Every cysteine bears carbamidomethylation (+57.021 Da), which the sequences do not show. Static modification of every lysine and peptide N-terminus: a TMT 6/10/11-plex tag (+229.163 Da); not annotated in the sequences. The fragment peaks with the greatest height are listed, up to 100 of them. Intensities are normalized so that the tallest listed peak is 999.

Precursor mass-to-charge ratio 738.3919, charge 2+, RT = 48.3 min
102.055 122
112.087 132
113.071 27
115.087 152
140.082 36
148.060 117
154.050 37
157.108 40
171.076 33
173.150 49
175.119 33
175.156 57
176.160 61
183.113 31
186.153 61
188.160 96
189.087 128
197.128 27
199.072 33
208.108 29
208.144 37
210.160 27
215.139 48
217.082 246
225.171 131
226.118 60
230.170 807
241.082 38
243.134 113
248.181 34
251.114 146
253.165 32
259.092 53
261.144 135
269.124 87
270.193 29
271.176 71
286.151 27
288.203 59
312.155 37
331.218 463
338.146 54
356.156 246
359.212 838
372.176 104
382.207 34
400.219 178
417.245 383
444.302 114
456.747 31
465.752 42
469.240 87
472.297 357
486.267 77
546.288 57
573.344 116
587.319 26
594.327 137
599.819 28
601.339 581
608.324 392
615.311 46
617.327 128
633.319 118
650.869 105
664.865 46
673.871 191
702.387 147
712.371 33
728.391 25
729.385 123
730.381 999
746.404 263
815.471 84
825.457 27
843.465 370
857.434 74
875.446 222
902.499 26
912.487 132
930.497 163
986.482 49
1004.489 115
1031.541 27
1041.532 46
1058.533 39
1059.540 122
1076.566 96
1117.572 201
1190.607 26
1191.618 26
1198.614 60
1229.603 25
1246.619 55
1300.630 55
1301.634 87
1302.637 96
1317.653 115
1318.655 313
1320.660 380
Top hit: ELEELSERLE
Estimated confidence: 50%
Runners-up: ELEEISERLE, 50%
Leucine and isoleucine cannot be told apart here.
Measured neutral mass: 1474.769 Da
Matched peaks for the leading candidate: 148.060 -> y1 | 261.144 -> y2 | 417.245 -> y3 | 546.288 -> y4 | 633.319 -> y5 | 746.404 -> y6 | 875.446 -> y7 | 1004.489 -> y8 | 1117.572 -> y9 | 359.212 -> b1 | 472.297 -> b2 | 601.339 -> b3 | 730.381 -> b4 | 843.465 -> b5 | 930.497 -> b6 | 1059.540 -> b7 | 608.324 -> b8++ | 664.865 -> b9++ | 243.134 -> y2-H2O | 400.219 -> y3-NH3 | 615.311 -> y5-H2O | 728.391 -> y6-H2O | 857.434 -> y7-H2O | 986.482 -> y8-H2O | 712.371 -> b4-H2O | 825.457 -> b5-H2O | 912.487 -> b6-H2O | 1041.532 -> b7-H2O | 1198.614 -> b8-NH3 | 331.218 -> a1 | 444.302 -> a2 | 573.344 -> a3 | 702.387 -> a4 | 815.471 -> a5 | 902.499 -> a6 | 1031.541 -> a7 | 729.385 -> prec-H2O++ | 189.087 -> int. SE-CO | 199.072 -> int. SE-H2O | 217.082 -> int. SE | 241.082 -> int. EE-H2O | 259.092 -> int. EE | 270.193 -> int. RL | 286.151 -> int. ER | 372.176 -> int. LEE | 486.267 -> int. LSER | 102.055 -> Imm-E | 112.087 -> Imm-R-NH3 | 230.170 -> intact tag

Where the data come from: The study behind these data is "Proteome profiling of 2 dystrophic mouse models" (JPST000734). The sample analysed here came from Mus musculus. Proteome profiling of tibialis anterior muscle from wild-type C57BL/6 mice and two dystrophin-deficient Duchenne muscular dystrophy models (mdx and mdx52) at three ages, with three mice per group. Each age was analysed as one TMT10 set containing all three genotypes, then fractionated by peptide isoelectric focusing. Experimental condition: strain: C57BL/6 background; material: tibialis anterior muscle; health: mixed: healthy and Duchenne muscular dystrophy models; time: 16 weeks of age; multiplexed genotypes: wild type, mdx, mdx52 (3 mice each); fraction: IEF fraction 14. Digestion of the proteins employed trypsin. Mass spectrometer Q Exactive, fragmentation HCD.